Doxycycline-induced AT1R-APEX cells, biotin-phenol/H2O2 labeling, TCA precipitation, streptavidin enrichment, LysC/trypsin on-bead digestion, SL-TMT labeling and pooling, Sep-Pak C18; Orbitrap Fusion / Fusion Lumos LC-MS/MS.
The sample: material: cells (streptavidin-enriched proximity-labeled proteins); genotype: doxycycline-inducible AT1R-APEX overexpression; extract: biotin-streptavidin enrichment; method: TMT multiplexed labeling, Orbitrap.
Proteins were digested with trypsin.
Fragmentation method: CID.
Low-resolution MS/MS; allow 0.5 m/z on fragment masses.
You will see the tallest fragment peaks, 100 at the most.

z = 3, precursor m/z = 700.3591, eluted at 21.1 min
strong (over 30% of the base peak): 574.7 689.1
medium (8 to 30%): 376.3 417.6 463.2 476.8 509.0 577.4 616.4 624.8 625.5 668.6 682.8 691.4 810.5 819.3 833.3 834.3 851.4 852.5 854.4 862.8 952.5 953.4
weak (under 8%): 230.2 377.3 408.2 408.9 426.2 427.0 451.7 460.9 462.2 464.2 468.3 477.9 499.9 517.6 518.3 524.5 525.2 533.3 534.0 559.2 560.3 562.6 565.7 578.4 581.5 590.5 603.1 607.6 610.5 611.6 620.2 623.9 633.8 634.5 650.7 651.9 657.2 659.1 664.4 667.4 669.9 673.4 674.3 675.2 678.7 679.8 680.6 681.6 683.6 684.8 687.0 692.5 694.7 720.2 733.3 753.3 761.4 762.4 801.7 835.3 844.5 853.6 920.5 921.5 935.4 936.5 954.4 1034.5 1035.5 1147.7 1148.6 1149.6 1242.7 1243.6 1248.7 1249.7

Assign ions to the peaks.
y(1)+ = 376.3 | y(2)+ = 463.2 | y(3)+ = 577.4 | y(4)+ = 691.4 | y(5)+ = 851.4 | y(5)++ = 426.2 | y(6)+ = 952.5 | y(6)++ = 476.8 | y(7)++ = 533.3 | y(8)++ = 590.5 | y(9)++ = 633.8 | b(5)+ = 720.2 | b(6)+ = 833.3 | b(7)+ = 920.5 | b(8)+ = 1034.5 | b(9)+ = 1147.7 | b(9)++ = 574.7 | b(14)++ = 862.8 | y(3)-NH3+ = 560.3 | y(4)-H2O+ = 673.4 | y(5)-NH3+ = 834.3 | y(6)-NH3+ = 935.4 | b(8)-H2O++ = 509.0 | b(10)++ or y(9)-H2O++ = 624.8 | y(1)+ isotope = 377.3 | y(2)+ isotope = 464.2 | y(3)+ isotope = 578.4 | y(4)+ isotope = 692.5 | y(5)-NH3+ isotope = 835.3 | y(5)+ isotope = 852.5 | b(7)+ isotope = 921.5 | y(6)-NH3+ isotope = 936.5 | y(6)+ isotope = 953.4 | b(8)+ isotope = 1035.5 | b(9)+ isotope = 1148.6

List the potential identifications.
1) (tmt)-C(cam)ATGTLSNLTC(cam)NNSK(tmt) | 0.99

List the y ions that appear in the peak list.
y1, y2, y3, y4, y5, y6, y7, y8 and y9.

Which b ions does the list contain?
b5, b6, b7, b8, b9 and b14.